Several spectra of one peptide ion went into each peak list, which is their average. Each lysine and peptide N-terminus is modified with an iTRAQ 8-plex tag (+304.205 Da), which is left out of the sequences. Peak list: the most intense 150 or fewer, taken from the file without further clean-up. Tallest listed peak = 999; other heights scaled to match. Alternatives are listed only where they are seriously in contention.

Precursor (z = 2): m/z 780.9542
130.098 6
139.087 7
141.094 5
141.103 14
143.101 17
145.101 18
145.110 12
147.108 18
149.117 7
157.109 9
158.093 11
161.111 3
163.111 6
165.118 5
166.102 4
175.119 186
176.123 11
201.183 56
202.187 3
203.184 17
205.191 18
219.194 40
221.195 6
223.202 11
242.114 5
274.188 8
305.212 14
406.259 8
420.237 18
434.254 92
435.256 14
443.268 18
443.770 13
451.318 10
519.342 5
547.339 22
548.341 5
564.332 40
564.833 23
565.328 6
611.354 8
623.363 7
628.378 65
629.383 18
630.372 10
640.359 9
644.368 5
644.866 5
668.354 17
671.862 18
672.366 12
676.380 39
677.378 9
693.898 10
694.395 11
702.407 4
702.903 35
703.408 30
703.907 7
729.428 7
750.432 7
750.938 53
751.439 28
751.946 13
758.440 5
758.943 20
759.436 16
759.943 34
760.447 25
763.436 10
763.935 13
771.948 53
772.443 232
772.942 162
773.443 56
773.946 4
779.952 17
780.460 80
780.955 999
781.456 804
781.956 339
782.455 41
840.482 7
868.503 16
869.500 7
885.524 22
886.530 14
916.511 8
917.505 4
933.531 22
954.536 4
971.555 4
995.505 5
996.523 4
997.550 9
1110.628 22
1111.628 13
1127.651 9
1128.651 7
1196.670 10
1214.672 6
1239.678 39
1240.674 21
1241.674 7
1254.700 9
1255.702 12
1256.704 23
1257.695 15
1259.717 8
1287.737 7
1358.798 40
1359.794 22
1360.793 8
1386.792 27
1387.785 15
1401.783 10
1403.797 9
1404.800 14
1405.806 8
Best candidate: EIETRPGSIVR - confident, 99%
Chemical formula: C60[13C]7H117N20[15N]O21
Matched intensity: 79%
Cleavages seen: 6 of 10
Source protein: Small ribosomal subunit protein bS1 (rpsA, P0AG67)
Explained peaks:
157.11 → y1-H2O
158.09 → y1-NH3
175.12 → y1
176.12 → y1 isotope
242.11 → internal-PGS
274.19 → y2
305.21 → intact tag
406.26 → a1
434.25 → b1
435.26 → b1 isotope
443.27 → y8 2+
443.77 → y8 2+ isotope
519.34 → a2
547.34 → b2
548.34 → b2 isotope
564.33 → y10 2+
564.83 → y10 2+ isotope
565.33 → y10 2+ 2nd isotope
611.35 → y6-NH3
628.38 → y6
629.38 → y6 isotope
644.37 → b9 2+
644.87 → b9 2+ isotope
676.38 → b3
677.38 → b3 isotope
693.90 → b10 2+
694.40 → b10 2+ isotope
771.95 → parent-H2O 2+
772.44 → parent-NH3 2+
772.94 → parent-NH3 2+ isotope
773.44 → parent-NH3 2+ 2nd isotope
773.95 → parent-NH3 2+ 3rd isotope
780.96 → parent 2+
781.46 → parent 2+ isotope
781.96 → parent 2+ 2nd isotope
782.46 → parent 2+ 3rd isotope
868.50 → y8-NH3
869.50 → y8-NH3 isotope
885.52 → y8
886.53 → y8 isotope
916.51 → b5-NH3
917.51 → b5-NH3 isotope
933.53 → b5
997.55 → y9-NH3
1110.63 → y10-NH3
1111.63 → y10-NH3 isotope
1127.65 → y10
1128.65 → y10 isotope
1259.72 → a9
1287.74 → b9
1358.80 → a10
1359.79 → a10 isotope
1360.79 → a10 2nd isotope
1386.79 → b10
1387.79 → b10 isotope

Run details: The sample comes from Escherichia coli. Spectra were acquired by HCD fragmentation.